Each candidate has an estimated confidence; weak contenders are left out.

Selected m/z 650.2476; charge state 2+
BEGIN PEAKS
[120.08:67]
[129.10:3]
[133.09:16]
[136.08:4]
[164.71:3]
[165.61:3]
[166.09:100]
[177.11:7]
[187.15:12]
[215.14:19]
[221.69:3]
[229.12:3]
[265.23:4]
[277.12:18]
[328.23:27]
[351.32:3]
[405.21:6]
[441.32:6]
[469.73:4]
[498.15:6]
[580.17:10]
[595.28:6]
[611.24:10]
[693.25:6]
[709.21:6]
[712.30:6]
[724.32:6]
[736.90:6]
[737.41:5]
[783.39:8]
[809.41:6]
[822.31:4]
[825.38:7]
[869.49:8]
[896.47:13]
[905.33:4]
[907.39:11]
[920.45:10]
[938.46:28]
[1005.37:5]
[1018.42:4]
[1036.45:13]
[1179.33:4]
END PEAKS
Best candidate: TLLLS(+79.97)S(+79.97)DDEF
Probability: 90%
PTMs: phosphorylation on S5 and phosphorylation on S6 | Formula: C50H80N10O26P2 | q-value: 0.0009 | Protein match: Transmembrane protein 184B (Tmem184b, Q8BG09) | Precursor neutral mass: 1298.481 Da | Residues the ladder does not order: T1-L2, L4-D8
Ions assigned: 166.09 [y1] | 215.14 [b2] | 328.23 [b3] | 1005.37 [b8] | 277.12 [y2-H2O] | 907.39 [b8-H3PO4] | 187.15 [a2] | 120.08 [F immonium]

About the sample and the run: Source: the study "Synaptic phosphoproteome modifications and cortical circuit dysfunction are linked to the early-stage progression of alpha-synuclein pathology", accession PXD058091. The material is from Mus musculus. Recorded for this sample: strain: C57; material: sensorimotor cortex homogenate; treatment: alpha-synuclein preformed fibrils; time: 3 months post-injection; extract: phosphopeptide enrichment (PolyMAC). The digest was prepared with trypsin. Data were collected with HCD fragmentation on Orbitrap Fusion Lumos.